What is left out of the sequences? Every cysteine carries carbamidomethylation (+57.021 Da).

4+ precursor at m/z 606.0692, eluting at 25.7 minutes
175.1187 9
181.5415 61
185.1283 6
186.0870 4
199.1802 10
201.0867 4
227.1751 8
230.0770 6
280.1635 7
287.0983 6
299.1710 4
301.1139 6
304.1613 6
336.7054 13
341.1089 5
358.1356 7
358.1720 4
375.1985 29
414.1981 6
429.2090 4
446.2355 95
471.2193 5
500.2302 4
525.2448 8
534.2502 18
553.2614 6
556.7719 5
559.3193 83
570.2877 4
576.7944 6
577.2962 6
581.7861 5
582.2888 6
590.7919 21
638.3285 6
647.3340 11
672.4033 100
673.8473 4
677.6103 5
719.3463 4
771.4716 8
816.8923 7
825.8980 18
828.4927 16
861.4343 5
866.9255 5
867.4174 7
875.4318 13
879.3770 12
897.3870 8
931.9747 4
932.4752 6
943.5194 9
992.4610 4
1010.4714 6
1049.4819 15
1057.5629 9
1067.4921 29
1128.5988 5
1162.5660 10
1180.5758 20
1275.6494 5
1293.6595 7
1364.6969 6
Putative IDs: {"EAIGHAGTCLGILANDGVLLAAER": 0.99}
Modified residues: only the fixed ones
Calculated mass: 2420.2482 Da
Matched intensity: 86%
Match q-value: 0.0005
Organism: Homo sapiens
Neutral mass: 2420.248 Da
Stretches of unproven order: E1-A2, I3-C9
Marked peaks: y(6) = 672.4033, y(4) = 446.2355, y(5) = 559.3193, b(11) = 1067.4921, y(3) = 375.1985, b(12)^2+ = 590.7919, b(12) = 1180.5758, b(17)^2+ = 825.8980, b(11)^2+ = 534.2502, y(8) = 828.4927, b(11)-18 = 1049.4819, y(6)^2+ = 336.7054, b(18)^2+ = 875.4318, b(9)-18 = 879.3770, b(13)^2+ = 647.3340, int. IL-28 = 199.1802, b(12)-18 = 1162.5660, y(9) = 943.5194, y(1) = 175.1187, y(10) = 1057.5629, b(9) = 897.3870, b(11)-18^2+ = 525.2448, y(7) = 771.4716, int. IL = 227.1751, b(13) = 1293.6595, b(17)-18^2+ = 816.8923, y(5)^2+ = 280.1635, int. ANDG = 358.1356, b(10) = 1010.4714, int. LAND = 414.1981, b(12)-18^2+ M+1 = 582.2888, b(13)-18^2+ = 638.3285, int. NDG = 287.0983, int. ND = 230.0770, b(19)^2+ M+1 = 932.4752, int. AND = 301.1139, b(14) = 1364.6969, int. AI = 185.1283, y(2) = 304.1613, y(11) = 1128.5988, b(13)-18 = 1275.6494, b(18)-17^2+ = 866.9255, b(12)-18^2+ = 581.7861, b(19)^2+ = 931.9747, b(8)-18 = 719.3463, b(2) = 201.0867, b(10)-18 = 992.4610, int. AN = 186.0870, b(14)-18^2+ = 673.8473, y(3)-17 = 358.1720, y(4)-17 = 429.2090, int. LAN = 299.1710

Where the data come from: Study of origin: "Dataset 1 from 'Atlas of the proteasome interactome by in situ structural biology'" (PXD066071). Organism: Homo sapiens. Experimental condition: treatment: in situ SDA crosslinking with UV; fraction: SEC fraction 5. Peptides were produced with trypsin as the protease. Measured on Orbitrap Eclipse.